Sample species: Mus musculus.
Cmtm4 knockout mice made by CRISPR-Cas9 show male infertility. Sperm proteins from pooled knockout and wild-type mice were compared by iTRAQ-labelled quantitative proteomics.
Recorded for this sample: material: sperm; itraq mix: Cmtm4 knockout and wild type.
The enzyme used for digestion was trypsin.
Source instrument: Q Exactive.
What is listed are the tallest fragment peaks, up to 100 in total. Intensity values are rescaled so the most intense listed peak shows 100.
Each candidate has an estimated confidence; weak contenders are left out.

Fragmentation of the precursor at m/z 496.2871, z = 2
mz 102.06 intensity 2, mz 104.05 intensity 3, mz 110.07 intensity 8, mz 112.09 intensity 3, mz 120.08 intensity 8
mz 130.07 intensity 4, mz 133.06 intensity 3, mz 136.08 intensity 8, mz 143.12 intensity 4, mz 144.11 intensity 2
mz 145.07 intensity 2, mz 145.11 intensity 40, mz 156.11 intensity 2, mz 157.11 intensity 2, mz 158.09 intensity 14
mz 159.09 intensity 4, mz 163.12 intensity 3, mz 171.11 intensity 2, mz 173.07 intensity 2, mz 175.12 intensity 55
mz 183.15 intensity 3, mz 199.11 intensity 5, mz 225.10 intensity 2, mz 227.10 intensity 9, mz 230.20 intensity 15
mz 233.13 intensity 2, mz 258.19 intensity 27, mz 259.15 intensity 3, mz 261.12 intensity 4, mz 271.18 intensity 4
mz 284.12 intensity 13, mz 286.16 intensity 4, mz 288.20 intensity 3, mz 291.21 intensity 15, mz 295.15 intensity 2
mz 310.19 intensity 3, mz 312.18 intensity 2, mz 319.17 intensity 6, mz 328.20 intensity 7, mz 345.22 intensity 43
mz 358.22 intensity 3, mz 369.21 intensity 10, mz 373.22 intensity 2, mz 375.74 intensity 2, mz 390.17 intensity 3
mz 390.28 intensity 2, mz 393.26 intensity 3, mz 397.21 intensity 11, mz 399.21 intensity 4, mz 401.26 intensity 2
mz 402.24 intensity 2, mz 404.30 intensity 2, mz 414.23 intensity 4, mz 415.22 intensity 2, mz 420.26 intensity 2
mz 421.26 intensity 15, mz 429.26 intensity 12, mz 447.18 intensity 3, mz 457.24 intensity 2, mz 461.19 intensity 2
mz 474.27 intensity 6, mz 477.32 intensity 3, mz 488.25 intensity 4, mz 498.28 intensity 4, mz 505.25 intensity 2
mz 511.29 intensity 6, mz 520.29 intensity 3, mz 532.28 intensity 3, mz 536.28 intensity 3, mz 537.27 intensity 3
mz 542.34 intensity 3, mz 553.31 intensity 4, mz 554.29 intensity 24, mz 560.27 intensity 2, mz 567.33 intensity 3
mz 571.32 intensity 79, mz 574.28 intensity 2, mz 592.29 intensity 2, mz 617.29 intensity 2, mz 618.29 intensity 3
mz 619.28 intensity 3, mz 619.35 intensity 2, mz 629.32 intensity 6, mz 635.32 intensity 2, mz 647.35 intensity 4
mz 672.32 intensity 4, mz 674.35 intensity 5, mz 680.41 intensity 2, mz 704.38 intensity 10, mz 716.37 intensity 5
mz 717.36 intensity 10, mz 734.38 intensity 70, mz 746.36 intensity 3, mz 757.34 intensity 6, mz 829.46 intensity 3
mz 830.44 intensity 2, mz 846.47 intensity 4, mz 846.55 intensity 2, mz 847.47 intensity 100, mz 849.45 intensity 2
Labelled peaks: imm. E (102.06), imm. R-NH3 (112.09), imm. Y (136.08), int(GL-CO) (143.12), cleaved tag (145.11), y1-H2O (157.11), y1-NH3 (158.09), int(GL) (171.11), y1 (175.12), int(PE-CO) (199.11), int(PE) (227.10), a1 (230.20), int(YP-CO) (233.13), b1 (258.19), int(YP) (261.12), y2-NH3 (271.18), int(PEG) (284.12), y5++ (286.16), y2 (288.20), y3-NH3 (328.20), y3 (345.22), int(YPE) (390.17), a2 (393.26), int(PEGL) (397.21), b2 (421.26), int(YPEG) (447.18), y4-NH3 (457.24), y4 (474.27), y5-H2O (553.31), y5-NH3 (554.29), y5 (571.32), a4 (619.35), b4 (647.35), b5 (704.38), y6-H2O (716.37), y6-NH3 (717.36), y6 (734.38)
Possible sequences:
1. [iTRAQ4plex]-LYPEGLR	98%
Elemental formula: C43[13C]3H74N11[15N]O12; Theoretical neutral mass: 990.5620 Da; Matched intensity: 62%; Bond coverage: 6 of 6; Residues whose order the peaks leave open: none